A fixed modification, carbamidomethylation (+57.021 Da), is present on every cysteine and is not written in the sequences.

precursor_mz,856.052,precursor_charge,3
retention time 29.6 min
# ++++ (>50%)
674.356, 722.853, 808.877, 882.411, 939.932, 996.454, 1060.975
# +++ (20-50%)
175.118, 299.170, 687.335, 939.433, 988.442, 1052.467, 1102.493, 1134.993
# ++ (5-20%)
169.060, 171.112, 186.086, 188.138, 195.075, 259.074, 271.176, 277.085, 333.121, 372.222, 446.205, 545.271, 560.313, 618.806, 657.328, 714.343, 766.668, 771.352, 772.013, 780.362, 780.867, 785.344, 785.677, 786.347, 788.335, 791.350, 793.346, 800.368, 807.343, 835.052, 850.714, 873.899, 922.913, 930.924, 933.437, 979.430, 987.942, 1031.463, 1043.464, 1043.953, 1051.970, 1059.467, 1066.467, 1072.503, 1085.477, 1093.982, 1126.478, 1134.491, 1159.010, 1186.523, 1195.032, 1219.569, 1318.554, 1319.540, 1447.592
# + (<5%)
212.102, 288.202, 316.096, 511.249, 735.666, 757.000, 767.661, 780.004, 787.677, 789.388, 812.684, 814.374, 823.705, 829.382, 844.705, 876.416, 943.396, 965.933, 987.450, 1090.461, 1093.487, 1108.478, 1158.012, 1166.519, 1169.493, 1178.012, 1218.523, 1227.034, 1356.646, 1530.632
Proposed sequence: IGQM[Oxidation]ENNFGDAHFRGSDNGNTIR (99%)
Chemical formula: C105H160N36O38S
Calculated monoisotopic mass: 2565.1415 Da
Explained intensity: 76%
Cleavages seen: 20 of 22
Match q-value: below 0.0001
Protein's organism: Flavobacterium johnsoniae
Residues whose order the peaks leave open: G19-T21
Annotated peaks: 171.11 is b2 | 175.12 is y1 | 186.09 is GQ internal | 259.07 is M[Oxidation]E-H2O internal | 271.18 is a3 | 277.09 is M[Oxidation]E internal | 288.20 is y2 | 299.17 is b3 | 333.12 is GQM[Oxidation] internal | 372.22 is y3-NH3 | 446.21 is b4 | 511.25 is b5-CH4SO | 545.27 is y10^2+ | 560.31 is y5 | 618.81 is y11^2+ | 657.33 is y6-NH3 | 674.36 is y6 | 687.34 is y12^2+ | 714.34 is y13-NH3^2+ | 722.85 is y13^2+ | 780.36 is y14^2+ | 780.87 is y14^2+ iso1 | 789.39 is y7 | 800.37 is y15-NH3^2+ | 808.88 is y15^2+ | 873.90 is y16-NH3^2+ | 876.42 is y8 | 882.41 is y16^2+ | 930.92 is y17-NH3^2+ | 933.44 is y9 | 939.43 is y17^2+ | 939.93 is y17^2+ iso1 | 987.45 is y18-H2O^2+ | 987.94 is y18-NH3^2+ | 988.44 is y18-NH3^2+ iso1 | 996.45 is y18^2+ | 1051.97 is y19-H2O^2+ | 1052.47 is y19-NH3^2+ | 1060.98 is y19^2+ | 1072.50 is y10-NH3 | 1102.49 is y20-CH4SO^2+ | 1134.49 is y20^2+ | 1134.99 is y20^2+ iso1 | 1195.03 is y22-CH4SO^2+ | 1218.52 is y22-NH3^2+ | 1219.57 is y11-NH3 | 1227.03 is y22^2+ | 1356.65 is y12-NH3

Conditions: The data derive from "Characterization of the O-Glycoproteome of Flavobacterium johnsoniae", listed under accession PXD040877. The sample comes from Flavobacterium johnsoniae UW101. Cells fractionated into membrane, soluble and culture fluid; SDS-PAGE, 12 gel bands excised, in-gel trypsin digestion; label-free LC-MS/MS on Orbitrap Fusion Lumos. Sample details: strain: UW101; extract: SDS-PAGE gel bands, trypsin digest. Digestion was done with trypsin. Instrument used: Orbitrap Fusion Lumos.